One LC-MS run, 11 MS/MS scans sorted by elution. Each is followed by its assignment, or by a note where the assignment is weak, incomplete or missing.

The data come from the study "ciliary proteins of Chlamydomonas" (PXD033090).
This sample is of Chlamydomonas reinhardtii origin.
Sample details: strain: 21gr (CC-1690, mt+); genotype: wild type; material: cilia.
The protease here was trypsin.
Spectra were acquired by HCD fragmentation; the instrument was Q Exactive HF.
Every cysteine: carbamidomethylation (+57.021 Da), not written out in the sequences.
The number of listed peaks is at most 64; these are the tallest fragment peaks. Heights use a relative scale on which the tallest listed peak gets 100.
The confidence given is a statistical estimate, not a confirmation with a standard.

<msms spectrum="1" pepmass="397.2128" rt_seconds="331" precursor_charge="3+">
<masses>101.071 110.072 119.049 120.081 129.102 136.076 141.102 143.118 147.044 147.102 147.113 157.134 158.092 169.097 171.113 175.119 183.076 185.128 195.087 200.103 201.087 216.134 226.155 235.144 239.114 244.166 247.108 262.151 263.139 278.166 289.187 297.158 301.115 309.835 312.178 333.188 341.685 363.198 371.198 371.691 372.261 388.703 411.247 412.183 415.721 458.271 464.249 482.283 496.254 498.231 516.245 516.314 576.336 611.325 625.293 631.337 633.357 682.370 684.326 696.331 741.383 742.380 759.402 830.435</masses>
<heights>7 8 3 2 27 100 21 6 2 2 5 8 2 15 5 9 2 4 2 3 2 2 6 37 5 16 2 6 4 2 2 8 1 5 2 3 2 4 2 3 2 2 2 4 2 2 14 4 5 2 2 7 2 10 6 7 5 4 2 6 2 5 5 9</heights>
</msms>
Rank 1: VYPAQDGSKPK
Estimated confidence: confident, 99%
Interpreted peaks:
immonium Q: 101.07
y1-H2O: 129.10
immonium Y: 136.08
internal PA-CO: 141.10
y1: 147.11
internal PA: 169.10
internal AQ: 200.10
internal SK: 216.13
y2-H2O: 226.16
a2: 235.14
y2: 244.17
b2: 263.14
internal PAQ: 297.16
internal QDG: 301.12
y9^3: 309.84
y7-H2O^2: 371.20
y7-NH3^2: 371.69
y3: 372.26
internal PAQD: 412.18
y8^2: 415.72
y9^2: 464.25
y5: 516.31
y6: 631.34
y7-H2O: 741.38
y7-NH3: 742.38
y7: 759.40
y8: 830.44

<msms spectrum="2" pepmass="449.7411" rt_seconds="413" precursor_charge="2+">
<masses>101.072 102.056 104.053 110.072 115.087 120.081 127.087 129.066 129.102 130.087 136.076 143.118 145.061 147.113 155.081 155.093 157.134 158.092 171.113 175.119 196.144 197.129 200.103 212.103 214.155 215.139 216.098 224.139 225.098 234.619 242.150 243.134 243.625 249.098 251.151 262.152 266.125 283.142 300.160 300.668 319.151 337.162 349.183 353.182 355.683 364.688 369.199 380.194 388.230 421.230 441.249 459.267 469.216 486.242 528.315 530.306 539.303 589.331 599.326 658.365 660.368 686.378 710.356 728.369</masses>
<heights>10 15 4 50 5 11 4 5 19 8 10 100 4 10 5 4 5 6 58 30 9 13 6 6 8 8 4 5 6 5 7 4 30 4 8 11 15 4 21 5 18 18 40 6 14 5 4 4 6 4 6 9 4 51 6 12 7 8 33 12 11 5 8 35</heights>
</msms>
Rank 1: GLELHSSR
Estimated confidence: confident, 99%
Interpreted peaks:
immonium E: 102.06
immonium H: 110.07
a2: 143.12
y1-NH3: 158.09
b2: 171.11
y1: 175.12
internal LE-CO: 215.14
internal HS: 225.10
y4-H2O^2: 234.62
internal LE: 243.13
y4^2: 243.63
internal LH: 251.15
y2: 262.15
y3: 349.18
y6-H2O^2: 355.68
y6^2: 364.69
internal ELH: 380.19
y7^2: 421.23
y4-NH3: 469.22
y4: 486.24
y5: 599.33
y6-H2O: 710.36
y6: 728.37

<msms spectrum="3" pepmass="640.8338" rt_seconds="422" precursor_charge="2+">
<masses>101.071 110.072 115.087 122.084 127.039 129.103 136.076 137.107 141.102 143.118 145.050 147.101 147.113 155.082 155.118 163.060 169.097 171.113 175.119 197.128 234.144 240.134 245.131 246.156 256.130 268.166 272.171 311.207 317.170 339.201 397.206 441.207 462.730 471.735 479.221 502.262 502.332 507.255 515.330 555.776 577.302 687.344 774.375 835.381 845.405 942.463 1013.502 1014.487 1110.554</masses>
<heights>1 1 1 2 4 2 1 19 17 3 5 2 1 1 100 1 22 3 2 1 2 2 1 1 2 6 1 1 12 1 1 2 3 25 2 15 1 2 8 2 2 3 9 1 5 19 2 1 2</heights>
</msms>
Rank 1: VAPAPASGQPGGGSK
Estimated confidence: confident, 99%
Interpreted peaks:
immonium Q: 101.07
y1-H2O: 129.10
a2: 143.12
y1: 147.11
b2: 171.11
y2: 234.14
internal APA: 240.13
internal PAS: 256.13
b3: 268.17
a4: 311.21
b4: 339.20
internal PASGQ: 441.21
y11-H2O^2: 462.73
y11^2: 471.74
y6: 502.26
y12^2: 507.26
y13^2: 555.78
y8: 687.34
y9: 774.38
y10: 845.41
y11: 942.46
y12: 1013.50
y13: 1110.55

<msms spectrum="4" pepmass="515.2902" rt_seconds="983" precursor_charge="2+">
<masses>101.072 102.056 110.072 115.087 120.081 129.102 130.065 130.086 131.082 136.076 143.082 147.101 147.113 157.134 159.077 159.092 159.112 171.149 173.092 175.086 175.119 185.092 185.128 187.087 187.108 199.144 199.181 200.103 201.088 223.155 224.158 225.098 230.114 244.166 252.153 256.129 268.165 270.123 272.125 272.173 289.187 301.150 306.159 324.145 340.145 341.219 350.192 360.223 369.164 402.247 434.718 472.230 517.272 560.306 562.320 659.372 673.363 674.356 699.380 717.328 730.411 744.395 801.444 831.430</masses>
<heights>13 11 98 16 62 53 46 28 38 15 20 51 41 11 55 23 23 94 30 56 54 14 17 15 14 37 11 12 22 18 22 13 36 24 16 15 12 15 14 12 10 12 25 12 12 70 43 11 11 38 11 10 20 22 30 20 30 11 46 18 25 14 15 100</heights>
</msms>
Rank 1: VVSAGVDGAVR
Estimated confidence: confident, 99%
Interpreted peaks:
a2: 171.15
y1: 175.12
b2: 199.14
b3-H2O: 268.17
internal GVD: 272.13
y4: 402.25
y5: 517.27
y7: 673.36
y8: 744.40
y9: 831.43

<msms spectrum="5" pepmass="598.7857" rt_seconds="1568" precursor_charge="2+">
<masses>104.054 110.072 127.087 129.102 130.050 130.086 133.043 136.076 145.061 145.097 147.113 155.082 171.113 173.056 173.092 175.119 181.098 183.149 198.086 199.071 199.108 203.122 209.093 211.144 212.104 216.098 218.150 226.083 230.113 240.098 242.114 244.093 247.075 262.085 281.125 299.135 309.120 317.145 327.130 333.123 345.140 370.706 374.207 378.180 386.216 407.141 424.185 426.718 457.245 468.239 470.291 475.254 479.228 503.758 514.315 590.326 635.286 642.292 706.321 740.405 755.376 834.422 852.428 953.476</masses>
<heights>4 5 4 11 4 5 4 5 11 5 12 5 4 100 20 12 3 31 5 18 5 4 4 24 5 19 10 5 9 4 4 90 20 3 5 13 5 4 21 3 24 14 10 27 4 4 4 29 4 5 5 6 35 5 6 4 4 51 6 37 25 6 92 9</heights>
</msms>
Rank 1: DGATPLYTCAK
Estimated confidence: confident, 99%
Interpreted peaks:
y1-H2O: 129.10
y1-NH3: 130.09
immonium C(cam): 133.04
immonium Y: 136.08
a2: 145.06
internal AT-CO: 145.10
y1: 147.11
internal AT-H2O: 155.08
internal TP-CO: 171.11
b2: 173.06
internal AT: 173.09
internal TP-H2O: 181.10
internal PL-CO: 183.15
internal TP: 199.11
internal PL: 211.14
internal GAT-H2O: 212.10
a3: 216.10
y2: 218.15
b3-H2O: 226.08
internal GAT: 230.11
b3: 244.09
internal TC: 262.09
a4: 317.15
b4-H2O: 327.13
internal TCA: 333.12
b4: 345.14
internal PLY: 374.21
y3: 378.18
b5-H2O: 424.19
y7^2: 426.72
y8-H2O^2: 468.24
internal TPLY: 475.25
y4: 479.23
y9-H2O^2: 503.76
internal PLYTC: 635.29
y5: 642.29
internal PLYTCA: 706.32
y6: 755.38
y7-H2O: 834.42
y7: 852.43
y8: 953.48

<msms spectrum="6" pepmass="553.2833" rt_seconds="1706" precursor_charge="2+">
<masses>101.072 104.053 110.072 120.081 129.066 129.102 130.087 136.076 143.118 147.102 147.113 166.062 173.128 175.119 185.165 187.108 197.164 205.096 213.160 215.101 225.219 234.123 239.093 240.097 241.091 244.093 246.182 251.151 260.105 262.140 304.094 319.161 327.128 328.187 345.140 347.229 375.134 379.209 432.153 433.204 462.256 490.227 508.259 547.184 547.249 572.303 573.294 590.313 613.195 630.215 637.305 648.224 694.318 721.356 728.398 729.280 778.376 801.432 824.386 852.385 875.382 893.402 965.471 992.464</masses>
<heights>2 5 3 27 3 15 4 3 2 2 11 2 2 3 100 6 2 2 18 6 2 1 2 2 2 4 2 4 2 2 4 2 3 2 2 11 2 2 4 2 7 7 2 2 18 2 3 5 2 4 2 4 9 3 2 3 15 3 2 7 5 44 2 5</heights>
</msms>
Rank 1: IVGAAVM[+15.9949]ADDK
Estimated confidence: confident, 98%
Interpreted peaks:
internal GA-CO: 101.07
immonium M: 104.05
internal GA: 129.07
y1-H2O: 129.10
y1-NH3: 130.09
y1: 147.11
a2: 185.17
b2: 213.16
y2: 262.14
y9: 893.40
y10: 992.46

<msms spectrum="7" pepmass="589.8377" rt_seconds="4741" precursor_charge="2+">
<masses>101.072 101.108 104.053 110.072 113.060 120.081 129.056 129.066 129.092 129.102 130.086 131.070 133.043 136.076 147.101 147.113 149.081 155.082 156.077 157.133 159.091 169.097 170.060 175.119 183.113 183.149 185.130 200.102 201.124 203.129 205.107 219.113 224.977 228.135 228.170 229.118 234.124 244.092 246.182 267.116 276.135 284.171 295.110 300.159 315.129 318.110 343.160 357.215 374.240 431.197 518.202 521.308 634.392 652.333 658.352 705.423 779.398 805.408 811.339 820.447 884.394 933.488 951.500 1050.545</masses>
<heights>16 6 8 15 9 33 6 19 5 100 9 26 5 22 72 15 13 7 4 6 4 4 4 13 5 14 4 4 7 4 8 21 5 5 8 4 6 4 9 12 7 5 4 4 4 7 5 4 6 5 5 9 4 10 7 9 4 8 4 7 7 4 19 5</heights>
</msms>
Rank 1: KVMDALFQVK
Estimated confidence: confident, 99%
Interpreted peaks:
immonium Q: 101.07
a1: 101.11
immonium M: 104.05
immonium F: 120.08
y1-H2O: 129.10
y1-NH3: 130.09
y1: 147.11
b2: 228.17
y2: 246.18
internal MDA: 318.11
y3-NH3: 357.22
y3: 374.24
internal MDAL: 431.20
y4: 521.31
y5: 634.39
b6: 658.35
y6: 705.42
y7: 820.45
b8: 933.49
y8: 951.50

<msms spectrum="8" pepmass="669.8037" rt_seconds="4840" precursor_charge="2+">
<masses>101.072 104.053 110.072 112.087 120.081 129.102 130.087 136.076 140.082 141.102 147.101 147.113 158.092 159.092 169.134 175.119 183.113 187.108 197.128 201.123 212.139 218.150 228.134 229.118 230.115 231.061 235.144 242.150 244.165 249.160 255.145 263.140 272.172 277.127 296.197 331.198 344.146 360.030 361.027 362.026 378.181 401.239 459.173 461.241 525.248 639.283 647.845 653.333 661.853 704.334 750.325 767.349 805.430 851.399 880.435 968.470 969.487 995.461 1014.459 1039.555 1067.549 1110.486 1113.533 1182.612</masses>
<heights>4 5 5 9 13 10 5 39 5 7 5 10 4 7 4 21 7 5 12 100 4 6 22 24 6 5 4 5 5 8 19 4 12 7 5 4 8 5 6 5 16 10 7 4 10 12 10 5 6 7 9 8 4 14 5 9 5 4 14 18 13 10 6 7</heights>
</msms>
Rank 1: DIDDLQNFCAK
Estimated confidence: confident, 99%
Interpreted peaks:
immonium Q: 101.07
immonium F: 120.08
y1-H2O: 129.10
y1-NH3: 130.09
y1: 147.11
a2: 201.12
y2: 218.15
b2: 229.12
b3: 344.15
y3: 378.18
b4: 459.17
y4: 525.25
y6-NH3: 750.33
y6: 767.35
y7: 880.44
y8: 995.46
y9: 1110.49

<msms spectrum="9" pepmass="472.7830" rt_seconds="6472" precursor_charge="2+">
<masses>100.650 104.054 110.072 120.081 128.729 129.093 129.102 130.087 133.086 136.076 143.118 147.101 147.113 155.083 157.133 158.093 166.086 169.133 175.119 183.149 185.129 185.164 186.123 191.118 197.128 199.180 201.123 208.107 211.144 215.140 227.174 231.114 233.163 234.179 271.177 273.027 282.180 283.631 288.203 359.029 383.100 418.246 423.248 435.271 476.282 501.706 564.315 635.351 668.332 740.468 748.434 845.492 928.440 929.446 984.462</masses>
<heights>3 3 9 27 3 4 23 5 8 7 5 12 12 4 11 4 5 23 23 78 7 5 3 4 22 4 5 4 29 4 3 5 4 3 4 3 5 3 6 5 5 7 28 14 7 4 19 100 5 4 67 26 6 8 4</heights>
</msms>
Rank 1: VPLAEFLR
Estimated confidence: confident, 99%
Interpreted peaks:
immonium F: 120.08
internal LA-CO: 157.13
y1-NH3: 158.09
a2: 169.13
y1: 175.12
internal PL-CO: 183.15
internal LA: 185.13
b2: 197.13
internal PL: 211.14
y2-NH3: 271.18
internal PLA: 282.18
y2: 288.20
y3-NH3: 418.25
y7^2: 423.25
y3: 435.27
y4: 564.32
y5: 635.35
y6: 748.43
y7: 845.49

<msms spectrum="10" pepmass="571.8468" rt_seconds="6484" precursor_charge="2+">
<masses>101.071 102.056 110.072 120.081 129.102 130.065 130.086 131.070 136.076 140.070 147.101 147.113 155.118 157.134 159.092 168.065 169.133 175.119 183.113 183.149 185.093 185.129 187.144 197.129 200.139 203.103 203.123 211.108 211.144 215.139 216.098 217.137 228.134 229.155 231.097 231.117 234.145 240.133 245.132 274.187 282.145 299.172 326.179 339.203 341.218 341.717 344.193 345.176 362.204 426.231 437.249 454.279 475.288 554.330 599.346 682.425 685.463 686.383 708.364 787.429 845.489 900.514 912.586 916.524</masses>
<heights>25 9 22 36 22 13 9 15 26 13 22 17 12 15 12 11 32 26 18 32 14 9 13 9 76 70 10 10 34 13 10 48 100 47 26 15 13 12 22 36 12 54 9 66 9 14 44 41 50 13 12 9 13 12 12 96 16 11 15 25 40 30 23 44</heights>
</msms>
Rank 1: TEGGIINLVVK
Estimated confidence: leaning, 65%
Interpreted peaks:
immonium E: 102.06
y1-H2O: 129.10
y1-NH3: 130.09
y1: 147.11
a2: 203.10
y2-NH3: 229.16
b2: 231.10
y6: 685.46
y9: 912.59

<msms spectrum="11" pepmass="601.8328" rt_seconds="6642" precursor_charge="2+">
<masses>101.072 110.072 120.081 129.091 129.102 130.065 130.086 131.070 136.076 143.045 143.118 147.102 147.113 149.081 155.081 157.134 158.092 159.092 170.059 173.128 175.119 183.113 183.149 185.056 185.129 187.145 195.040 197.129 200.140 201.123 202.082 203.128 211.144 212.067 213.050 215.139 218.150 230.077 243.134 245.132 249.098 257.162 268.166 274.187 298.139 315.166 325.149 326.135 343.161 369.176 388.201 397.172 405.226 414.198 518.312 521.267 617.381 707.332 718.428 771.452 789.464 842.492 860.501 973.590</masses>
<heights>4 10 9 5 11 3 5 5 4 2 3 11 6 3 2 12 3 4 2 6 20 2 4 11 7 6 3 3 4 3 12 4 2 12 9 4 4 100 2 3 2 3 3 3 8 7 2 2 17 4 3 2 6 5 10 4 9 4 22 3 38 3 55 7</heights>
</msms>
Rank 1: DNIAATVLMVR
Estimated confidence: confident, 99%
Interpreted peaks:
internal IA-CO: 157.13
y1-NH3: 158.09
internal TV-CO: 173.13
y1: 175.12
internal TV-H2O: 183.11
internal IA: 185.13
internal TV: 201.12
a2: 202.08
b2-H2O: 212.07
b2-NH3: 213.05
b2: 230.08
internal LM: 245.13
y2-NH3: 257.16
y2: 274.19
a3: 315.17
b3-H2O: 325.15
b3-NH3: 326.14
b3: 343.16
y3-NH3: 388.20
b4-NH3: 397.17
y3: 405.23
b4: 414.20
y4: 518.31
y5: 617.38
y6: 718.43
y7-H2O: 771.45
y7: 789.46
y8-H2O: 842.49
y8: 860.50
y9: 973.59